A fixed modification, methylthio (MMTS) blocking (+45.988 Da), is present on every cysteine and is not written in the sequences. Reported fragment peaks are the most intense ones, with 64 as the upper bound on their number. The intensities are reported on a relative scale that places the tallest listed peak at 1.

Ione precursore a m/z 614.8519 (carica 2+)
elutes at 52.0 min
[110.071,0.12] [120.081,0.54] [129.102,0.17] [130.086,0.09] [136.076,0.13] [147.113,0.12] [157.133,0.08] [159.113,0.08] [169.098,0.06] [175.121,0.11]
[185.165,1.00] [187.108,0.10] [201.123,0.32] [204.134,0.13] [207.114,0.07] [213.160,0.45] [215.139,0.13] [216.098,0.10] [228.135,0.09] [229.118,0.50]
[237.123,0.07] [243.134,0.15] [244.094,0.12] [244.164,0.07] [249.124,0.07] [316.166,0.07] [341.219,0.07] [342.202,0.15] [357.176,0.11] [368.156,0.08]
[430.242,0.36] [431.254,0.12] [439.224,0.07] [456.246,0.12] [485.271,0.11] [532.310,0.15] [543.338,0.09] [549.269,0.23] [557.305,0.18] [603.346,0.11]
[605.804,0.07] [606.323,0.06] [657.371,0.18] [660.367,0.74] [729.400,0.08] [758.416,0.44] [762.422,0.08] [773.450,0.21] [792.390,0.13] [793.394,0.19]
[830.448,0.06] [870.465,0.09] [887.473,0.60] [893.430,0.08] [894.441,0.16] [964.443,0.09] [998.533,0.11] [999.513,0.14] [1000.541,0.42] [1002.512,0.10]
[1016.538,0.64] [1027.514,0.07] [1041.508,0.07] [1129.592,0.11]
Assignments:
147.113	y1
204.134	y2
532.310	y5
603.346	y6
660.367	y7
773.450	y8
1016.538	y10
213.160	b2
342.202	b3
456.246	b4
129.102	y1-H2O
130.086	y1-NH3
187.108	y2-NH3
870.465	y9-NH3
998.533	y10-H2O
999.513	y10-NH3
185.165	a2
357.176	IEN internal
Candidates:
#1 VIENLGATNLGK - firm
Elemental formula: C53H93N15O18
Precursor error: +5.6 ppm
Bond coverage: 8 of 11
Order not shown by the fragments: V1-I2, T8-L10

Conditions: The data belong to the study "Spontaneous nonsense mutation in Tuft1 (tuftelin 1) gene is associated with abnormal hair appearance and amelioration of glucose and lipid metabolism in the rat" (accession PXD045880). The origin of the sample is Rattus norvegicus. Sample details: strain: BXH6 recombinant inbred; material: liver; genotype: Tuft1 nonsense mutant. Proteins were proteolysed with trypsin. MS instrument: Orbitrap Exploris 480 | fragmentation: HCD.